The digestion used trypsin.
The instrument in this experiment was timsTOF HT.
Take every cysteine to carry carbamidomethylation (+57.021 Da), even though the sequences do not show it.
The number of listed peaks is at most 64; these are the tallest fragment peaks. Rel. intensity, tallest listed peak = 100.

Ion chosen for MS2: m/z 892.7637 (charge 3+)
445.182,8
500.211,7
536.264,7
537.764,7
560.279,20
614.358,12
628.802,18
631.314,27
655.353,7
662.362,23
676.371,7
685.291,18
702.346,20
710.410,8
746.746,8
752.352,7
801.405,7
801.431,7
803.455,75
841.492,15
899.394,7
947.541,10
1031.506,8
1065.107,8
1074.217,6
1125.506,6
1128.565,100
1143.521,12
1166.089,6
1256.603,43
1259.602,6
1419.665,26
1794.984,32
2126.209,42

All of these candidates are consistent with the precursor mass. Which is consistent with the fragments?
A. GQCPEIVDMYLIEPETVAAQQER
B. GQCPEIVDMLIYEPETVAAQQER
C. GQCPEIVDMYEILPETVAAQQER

Answer B: GQCPEIVDMLIYEPETVAAQQER. Matches among the b and y ions: 10 for A, 12 for B and 9 for C.

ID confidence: confident
Peak assignments: {"y10": 1128.565, "b11": 1256.603, "y5": 631.314, "b12": 1419.665, "y4": 560.279, "y6": 702.346, "b6": 685.291, "b10": 1143.521, "y9": 1031.506, "b8": 899.394, "y7": 801.431, "b10-H2O": 1125.506, "y20^2+": 1166.089}